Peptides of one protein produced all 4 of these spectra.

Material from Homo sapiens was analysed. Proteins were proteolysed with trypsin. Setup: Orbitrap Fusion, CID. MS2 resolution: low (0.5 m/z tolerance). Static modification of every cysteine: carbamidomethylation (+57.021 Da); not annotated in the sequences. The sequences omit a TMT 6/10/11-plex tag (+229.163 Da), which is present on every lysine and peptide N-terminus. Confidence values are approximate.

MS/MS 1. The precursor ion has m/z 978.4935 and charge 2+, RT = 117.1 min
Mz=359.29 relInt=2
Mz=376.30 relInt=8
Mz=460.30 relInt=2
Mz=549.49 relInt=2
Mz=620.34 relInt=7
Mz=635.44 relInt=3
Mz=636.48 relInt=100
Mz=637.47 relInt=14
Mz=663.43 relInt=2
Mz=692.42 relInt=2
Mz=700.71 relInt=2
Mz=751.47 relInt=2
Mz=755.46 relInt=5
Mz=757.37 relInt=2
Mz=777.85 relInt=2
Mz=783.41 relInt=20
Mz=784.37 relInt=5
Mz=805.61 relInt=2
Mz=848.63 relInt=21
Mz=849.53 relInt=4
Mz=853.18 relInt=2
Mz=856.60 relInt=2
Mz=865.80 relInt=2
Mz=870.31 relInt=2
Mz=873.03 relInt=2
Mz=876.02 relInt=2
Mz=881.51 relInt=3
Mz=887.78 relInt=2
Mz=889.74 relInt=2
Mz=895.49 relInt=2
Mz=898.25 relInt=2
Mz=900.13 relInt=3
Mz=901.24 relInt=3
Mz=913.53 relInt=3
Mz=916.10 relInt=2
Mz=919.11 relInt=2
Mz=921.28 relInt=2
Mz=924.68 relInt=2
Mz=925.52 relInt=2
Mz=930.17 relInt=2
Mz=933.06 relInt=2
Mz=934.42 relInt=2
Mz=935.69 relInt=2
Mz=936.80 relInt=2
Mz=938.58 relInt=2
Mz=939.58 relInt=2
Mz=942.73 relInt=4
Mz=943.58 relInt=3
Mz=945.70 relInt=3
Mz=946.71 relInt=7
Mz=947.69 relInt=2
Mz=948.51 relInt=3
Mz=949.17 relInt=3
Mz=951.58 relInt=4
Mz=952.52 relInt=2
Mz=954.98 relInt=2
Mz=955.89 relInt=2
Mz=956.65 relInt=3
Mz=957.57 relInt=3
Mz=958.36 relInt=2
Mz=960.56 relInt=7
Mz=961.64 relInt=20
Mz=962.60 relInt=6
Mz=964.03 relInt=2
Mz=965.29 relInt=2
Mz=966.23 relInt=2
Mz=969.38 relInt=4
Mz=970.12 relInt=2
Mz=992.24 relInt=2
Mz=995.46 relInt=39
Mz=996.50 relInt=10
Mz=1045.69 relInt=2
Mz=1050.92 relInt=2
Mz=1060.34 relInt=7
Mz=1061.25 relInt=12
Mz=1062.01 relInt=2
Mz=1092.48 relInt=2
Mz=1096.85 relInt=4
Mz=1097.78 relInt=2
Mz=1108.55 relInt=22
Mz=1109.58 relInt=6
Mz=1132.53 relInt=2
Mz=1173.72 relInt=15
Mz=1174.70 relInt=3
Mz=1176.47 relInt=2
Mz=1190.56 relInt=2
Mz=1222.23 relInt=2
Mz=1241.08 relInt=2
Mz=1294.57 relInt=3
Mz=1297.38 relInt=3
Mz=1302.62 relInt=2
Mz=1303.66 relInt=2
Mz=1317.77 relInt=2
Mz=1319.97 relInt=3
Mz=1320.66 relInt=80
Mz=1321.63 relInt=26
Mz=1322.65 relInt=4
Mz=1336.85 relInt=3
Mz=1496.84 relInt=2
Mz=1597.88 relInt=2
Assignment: ETCYPDIPDPYK, 0.99
Annotated peaks: 376.30 y1 | 620.34 b3 | 636.48 y3 | 637.47 y3 isotope | 751.47 y4 | 755.46 a4 | 783.41 b4 | 784.37 b4 isotope | 848.63 y5 | 849.53 y5 isotope | 961.64 y6 | 962.60 y6 isotope | 995.46 b6 | 996.50 b6 isotope | 1108.55 b7 | 1109.58 b7 isotope | 1173.72 y8 | 1174.70 y8 isotope | 1320.66 b9 | 1321.63 b9 isotope | 1336.85 y9

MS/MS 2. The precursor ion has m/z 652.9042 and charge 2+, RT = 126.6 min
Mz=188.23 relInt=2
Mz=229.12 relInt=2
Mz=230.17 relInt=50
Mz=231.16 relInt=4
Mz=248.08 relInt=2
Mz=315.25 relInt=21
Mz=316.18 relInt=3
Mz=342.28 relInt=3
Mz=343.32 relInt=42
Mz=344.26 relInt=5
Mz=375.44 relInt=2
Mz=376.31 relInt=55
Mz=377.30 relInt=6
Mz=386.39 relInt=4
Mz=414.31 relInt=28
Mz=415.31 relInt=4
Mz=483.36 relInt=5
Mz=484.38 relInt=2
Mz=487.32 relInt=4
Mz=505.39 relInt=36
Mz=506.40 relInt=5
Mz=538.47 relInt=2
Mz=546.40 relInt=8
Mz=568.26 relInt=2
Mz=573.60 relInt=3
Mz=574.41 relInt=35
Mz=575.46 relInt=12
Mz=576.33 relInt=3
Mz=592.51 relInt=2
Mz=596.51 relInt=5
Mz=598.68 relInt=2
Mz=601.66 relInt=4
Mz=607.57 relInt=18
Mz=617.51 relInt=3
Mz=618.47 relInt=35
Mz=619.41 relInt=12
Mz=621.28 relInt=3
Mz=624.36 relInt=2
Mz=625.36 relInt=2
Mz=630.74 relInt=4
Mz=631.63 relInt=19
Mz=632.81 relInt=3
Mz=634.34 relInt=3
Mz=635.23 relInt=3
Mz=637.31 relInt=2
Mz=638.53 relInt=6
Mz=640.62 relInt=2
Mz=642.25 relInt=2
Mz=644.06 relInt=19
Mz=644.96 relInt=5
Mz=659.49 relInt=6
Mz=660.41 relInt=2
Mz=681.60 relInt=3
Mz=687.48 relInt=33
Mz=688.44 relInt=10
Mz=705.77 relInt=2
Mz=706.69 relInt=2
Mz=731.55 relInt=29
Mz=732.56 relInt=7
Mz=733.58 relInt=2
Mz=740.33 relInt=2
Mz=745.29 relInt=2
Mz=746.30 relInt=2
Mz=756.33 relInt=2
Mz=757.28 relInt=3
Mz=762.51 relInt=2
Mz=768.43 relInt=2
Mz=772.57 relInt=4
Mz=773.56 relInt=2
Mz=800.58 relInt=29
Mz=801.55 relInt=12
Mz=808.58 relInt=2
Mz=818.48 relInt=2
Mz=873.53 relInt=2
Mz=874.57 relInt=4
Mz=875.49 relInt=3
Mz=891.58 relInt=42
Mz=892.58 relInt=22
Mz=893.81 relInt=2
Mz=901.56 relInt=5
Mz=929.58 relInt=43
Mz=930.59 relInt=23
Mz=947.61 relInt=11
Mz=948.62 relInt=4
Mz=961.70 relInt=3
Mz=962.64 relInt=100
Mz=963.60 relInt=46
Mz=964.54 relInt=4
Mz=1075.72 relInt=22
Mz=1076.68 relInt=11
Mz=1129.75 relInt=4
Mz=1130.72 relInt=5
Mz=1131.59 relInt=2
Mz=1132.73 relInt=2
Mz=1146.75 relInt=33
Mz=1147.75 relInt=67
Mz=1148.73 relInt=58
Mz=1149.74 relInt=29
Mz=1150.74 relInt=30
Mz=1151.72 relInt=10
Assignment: IACLLEK, 0.99
Annotated peaks: 315.25 a1 | 343.32 b1 | 376.31 y1 | 377.30 y1 isotope | 386.39 a2 | 414.31 b2 | 415.31 b2 isotope | 487.32 y2-H2O | 505.39 y2 | 506.40 y2 isotope | 546.40 a3 | 574.41 b3 | 575.46 b3 isotope | 618.47 y3 | 619.41 y3 isotope | 644.06 precursor-H2O++ | 659.49 a4 | 687.48 b4 | 688.44 b4 isotope | 731.55 y4 | 732.56 y4 isotope | 772.57 a5 | 800.58 b5 | 801.55 b5 isotope | 873.53 y5-H2O | 874.57 y5-NH3 | 875.49 y5-NH3 isotope | 891.58 y5 | 892.58 y5 isotope | 901.56 a6 | 929.58 b6 | 930.59 b6 isotope | 962.64 y6 | 963.60 y6 isotope

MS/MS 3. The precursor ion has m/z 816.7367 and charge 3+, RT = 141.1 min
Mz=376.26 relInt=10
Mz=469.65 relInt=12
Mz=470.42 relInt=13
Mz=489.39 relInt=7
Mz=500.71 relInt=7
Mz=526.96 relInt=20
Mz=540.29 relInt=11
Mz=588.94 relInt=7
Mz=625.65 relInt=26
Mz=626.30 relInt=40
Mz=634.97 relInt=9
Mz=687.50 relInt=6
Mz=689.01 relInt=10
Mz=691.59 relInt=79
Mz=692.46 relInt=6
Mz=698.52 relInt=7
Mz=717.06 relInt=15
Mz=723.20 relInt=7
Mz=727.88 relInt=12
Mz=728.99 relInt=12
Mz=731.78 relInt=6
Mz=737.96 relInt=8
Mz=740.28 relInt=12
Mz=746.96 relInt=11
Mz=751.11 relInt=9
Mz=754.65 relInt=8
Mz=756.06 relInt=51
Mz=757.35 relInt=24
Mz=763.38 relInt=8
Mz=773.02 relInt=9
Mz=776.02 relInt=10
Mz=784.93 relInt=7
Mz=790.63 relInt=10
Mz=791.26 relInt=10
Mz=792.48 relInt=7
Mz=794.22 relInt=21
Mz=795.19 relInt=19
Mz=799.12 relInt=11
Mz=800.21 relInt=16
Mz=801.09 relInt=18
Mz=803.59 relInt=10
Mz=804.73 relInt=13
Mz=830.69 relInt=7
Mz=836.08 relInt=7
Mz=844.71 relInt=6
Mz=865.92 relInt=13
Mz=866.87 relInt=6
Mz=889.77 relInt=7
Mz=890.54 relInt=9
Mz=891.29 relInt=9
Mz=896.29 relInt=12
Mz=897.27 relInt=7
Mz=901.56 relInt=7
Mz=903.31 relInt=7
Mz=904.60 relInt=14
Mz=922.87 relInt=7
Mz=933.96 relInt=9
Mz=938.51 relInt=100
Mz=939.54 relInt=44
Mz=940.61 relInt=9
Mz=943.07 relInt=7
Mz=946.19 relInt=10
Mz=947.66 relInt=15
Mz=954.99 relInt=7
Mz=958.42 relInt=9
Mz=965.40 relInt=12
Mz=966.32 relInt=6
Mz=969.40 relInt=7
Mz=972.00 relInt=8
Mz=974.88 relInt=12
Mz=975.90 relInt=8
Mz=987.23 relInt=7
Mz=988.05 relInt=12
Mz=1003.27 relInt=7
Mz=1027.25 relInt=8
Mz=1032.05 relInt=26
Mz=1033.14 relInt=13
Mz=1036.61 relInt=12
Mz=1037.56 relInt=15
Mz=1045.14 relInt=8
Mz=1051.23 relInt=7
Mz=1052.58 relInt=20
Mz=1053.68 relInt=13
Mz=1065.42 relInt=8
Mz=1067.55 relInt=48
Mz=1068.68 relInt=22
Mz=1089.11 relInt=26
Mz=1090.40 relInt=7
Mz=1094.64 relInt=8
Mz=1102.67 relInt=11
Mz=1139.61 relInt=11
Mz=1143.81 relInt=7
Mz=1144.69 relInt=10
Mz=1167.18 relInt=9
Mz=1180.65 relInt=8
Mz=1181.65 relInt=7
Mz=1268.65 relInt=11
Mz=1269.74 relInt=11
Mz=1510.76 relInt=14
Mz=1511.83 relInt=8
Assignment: VNGEYFLSELEPATEYMAR, 0.99
Annotated peaks: 540.29 y4 | 634.97 b9++ | 691.59 b10++ | 756.06 b11++ | 792.48 b5 | 804.73 b12++ | 890.54 b14++ | 901.56 y15-H2O++ | 938.51 y8 | 946.19 b15-H2O++ | 954.99 b15++ | 974.88 y16++ | 1036.61 b16++ | 1052.58 b7 | 1053.68 b7 isotope | 1067.55 y9 | 1068.68 y9 isotope | 1139.61 b8 | 1180.65 y10 | 1181.65 y10 isotope | 1268.65 b9 | 1269.74 b9 isotope | 1510.76 b11 | 1511.83 b11 isotope

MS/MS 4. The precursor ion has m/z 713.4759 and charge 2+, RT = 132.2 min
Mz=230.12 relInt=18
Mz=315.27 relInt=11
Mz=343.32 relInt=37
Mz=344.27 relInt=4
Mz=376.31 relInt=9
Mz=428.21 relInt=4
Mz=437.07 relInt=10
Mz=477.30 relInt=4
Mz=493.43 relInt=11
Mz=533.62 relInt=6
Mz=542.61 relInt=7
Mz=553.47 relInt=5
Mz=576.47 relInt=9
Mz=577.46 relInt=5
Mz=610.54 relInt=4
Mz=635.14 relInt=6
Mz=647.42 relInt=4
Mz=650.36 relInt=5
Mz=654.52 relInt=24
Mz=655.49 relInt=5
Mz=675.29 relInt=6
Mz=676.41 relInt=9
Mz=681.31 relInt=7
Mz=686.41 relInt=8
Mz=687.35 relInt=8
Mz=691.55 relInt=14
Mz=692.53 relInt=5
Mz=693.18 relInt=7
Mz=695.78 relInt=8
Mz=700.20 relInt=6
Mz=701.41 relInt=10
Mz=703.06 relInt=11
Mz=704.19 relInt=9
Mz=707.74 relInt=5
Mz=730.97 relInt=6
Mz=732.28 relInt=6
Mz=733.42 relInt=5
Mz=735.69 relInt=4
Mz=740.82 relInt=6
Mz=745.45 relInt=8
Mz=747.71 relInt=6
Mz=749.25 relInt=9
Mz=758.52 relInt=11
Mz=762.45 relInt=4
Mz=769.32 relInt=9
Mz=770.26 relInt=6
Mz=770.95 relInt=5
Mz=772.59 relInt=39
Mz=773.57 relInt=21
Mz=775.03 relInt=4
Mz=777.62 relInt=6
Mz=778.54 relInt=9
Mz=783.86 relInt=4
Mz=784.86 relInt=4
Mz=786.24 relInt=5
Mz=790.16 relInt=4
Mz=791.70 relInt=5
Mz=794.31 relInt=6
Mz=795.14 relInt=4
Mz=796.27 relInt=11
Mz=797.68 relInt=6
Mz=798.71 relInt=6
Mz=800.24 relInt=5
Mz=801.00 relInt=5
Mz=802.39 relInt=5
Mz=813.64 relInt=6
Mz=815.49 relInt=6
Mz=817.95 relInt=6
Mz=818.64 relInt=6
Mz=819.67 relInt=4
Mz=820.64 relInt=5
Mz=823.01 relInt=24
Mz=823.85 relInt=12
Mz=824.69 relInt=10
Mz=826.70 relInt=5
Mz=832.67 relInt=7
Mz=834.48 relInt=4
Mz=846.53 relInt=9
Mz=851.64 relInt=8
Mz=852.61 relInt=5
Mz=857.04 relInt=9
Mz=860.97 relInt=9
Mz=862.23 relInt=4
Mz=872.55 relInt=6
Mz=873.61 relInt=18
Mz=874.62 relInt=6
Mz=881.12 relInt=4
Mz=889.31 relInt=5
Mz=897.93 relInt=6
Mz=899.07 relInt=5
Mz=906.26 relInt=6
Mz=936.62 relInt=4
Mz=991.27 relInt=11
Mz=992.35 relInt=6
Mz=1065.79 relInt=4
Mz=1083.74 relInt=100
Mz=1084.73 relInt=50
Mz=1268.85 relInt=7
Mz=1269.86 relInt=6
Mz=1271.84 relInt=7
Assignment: LPLTPVSLK, 0.99
Annotated peaks: 315.27 a1 | 343.32 b1 | 376.31 y1 | 553.47 b3 | 576.47 y3 | 654.52 b4 | 655.49 b4 isotope | 772.59 y5 | 773.57 y5 isotope | 832.67 b6-H2O | 873.61 y6 | 874.62 y6 isotope | 1065.79 y8-H2O | 1083.74 y8 | 1084.73 y8 isotope

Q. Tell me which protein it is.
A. Oncostatin-M-specific receptor subunit beta (OSMR, Q99650).

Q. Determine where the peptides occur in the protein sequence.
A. LPLTPVSLK (30-38), VNGEYFLSELEPATEYMAR (385-403), IACLLEK (609-615), ETCYPDIPDPYK (768-779).

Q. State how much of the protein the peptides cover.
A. 47 of 979 residues; coverage 5%.